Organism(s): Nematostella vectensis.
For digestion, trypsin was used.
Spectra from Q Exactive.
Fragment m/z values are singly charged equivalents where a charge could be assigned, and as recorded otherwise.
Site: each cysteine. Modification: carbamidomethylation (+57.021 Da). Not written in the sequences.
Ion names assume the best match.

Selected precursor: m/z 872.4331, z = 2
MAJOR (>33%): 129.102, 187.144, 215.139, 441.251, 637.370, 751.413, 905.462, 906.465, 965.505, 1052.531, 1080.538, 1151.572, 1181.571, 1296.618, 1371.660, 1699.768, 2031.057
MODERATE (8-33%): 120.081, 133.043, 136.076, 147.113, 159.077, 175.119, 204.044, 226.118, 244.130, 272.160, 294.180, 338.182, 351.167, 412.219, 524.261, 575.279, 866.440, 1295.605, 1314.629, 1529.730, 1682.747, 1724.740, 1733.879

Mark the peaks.
y1+ +K	147.113
y2+ +F	294.180
y3+ +F	441.251
y5+ +PV	637.370
y6+ +N	751.413
y7+ +D	866.440
y8+ +V	965.505
y9+ +D	1080.538
y10+ +A	1151.572
y11+ +Y	1314.629
y12+ +G	1371.660
y14+ +GT	1529.730
b2+ +TL	215.139
b3+ +G	272.160
y1-H2O+	129.102
y11-H2O+	1296.618
b5-H2O+	412.219
b6-H2O+	575.279
a2+	187.144
int(GT)	159.077
Imm-F	120.081
Imm-Y	136.076

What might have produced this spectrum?
TLGTGYADVDNPVFFK (near certain, 99%)

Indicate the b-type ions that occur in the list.
b2 and b3.

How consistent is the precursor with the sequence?
Using the theoretical m/z of 872.4331, one obtains an error of +0.1 ppm.